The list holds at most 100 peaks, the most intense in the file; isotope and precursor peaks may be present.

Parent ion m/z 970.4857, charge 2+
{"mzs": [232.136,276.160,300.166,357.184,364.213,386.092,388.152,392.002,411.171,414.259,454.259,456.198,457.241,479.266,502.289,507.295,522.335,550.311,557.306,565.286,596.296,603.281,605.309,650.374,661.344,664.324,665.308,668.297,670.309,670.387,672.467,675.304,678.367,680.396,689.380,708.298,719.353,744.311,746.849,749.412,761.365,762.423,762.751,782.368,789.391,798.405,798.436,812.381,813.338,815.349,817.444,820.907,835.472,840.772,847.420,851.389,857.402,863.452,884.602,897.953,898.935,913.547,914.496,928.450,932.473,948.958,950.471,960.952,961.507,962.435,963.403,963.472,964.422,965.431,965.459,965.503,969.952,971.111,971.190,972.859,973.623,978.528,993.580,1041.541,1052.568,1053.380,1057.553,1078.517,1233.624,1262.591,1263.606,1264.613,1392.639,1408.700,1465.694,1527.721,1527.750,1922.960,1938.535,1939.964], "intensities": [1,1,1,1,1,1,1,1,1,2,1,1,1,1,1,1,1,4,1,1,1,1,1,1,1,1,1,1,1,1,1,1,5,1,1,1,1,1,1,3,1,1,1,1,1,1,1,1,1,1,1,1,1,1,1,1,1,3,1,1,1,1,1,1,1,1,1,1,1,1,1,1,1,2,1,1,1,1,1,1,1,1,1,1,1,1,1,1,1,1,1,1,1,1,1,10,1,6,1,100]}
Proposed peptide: LWLHQANINMNEMIGR
Confidence in the match: 90%
Modifications: none
Calculated mass: 1938.9557 Da
Error: +0.6 ppm
Bond coverage: 10 of 15
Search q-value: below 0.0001
Observed mass: 1938.957 Da
Residues the ladder does not order: L1-W2, N9-M10, E12-I14, G15-R16
Annotation: [(232.136, "y2"), (300.166, "b2"), (550.311, "b4"), (605.309, "y5"), (650.374, "a5"), (661.344, "b5-17"), (678.367, "b5"), (719.353, "y6"), (749.412, "b6"), (812.381, "y14-17^2+"), (820.907, "y14^2+"), (863.452, "b7"), (964.422, "y8"), (1262.591, "y11"), (1263.606, "y11 13C"), (1264.613, "y11 13C2"), (1527.721, "y13"), (1939.964, "prec")]

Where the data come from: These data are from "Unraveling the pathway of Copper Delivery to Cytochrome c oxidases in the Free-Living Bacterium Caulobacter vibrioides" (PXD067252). The specimen is from Caulobacter vibrioides NA1000. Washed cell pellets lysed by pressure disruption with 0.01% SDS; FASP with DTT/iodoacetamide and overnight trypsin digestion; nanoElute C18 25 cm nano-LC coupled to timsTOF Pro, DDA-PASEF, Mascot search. Experimental condition: strain: NA1000; material: whole cells. The protease here was trypsin. The instrument was timsTOF Pro.